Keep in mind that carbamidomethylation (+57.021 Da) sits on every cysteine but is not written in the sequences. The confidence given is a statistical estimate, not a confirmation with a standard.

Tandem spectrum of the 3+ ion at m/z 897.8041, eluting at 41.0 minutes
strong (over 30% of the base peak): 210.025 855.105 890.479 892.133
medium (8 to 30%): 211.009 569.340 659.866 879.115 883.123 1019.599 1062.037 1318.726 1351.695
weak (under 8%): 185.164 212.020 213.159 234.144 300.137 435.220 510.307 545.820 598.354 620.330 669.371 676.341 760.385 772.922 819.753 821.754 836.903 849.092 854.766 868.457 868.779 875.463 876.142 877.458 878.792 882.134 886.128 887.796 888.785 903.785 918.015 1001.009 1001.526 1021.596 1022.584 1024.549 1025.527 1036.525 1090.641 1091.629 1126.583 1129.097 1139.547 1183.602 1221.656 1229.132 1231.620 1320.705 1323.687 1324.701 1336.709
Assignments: -
Top candidate: no reliable match
Neutral mass: 2690.390 Da

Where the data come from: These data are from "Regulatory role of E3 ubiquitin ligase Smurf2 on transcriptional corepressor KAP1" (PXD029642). The biological source of the sample is Homo sapiens. The study asks how the E3 ubiquitin ligase SMURF2 binds, ubiquitinates and regulates the transcriptional corepressor KAP1. FLAG-KAP1 was co-expressed in HEK293T cells with wild-type SMURF2, catalytically inactive SMURF2 (CG) or an empty MYC vector. FLAG-KAP1 complexes were immunoprecipitated and analysed by mass spectrometry to define the KAP1 interactome and its ubiquitination. Conditions of this sample: strain: HEK293T; material: cells; genotype: FLAG-KAP1 overexpression. Enzyme used for proteolysis: trypsin. Note that the data were acquired on Q Exactive with HCD fragmentation.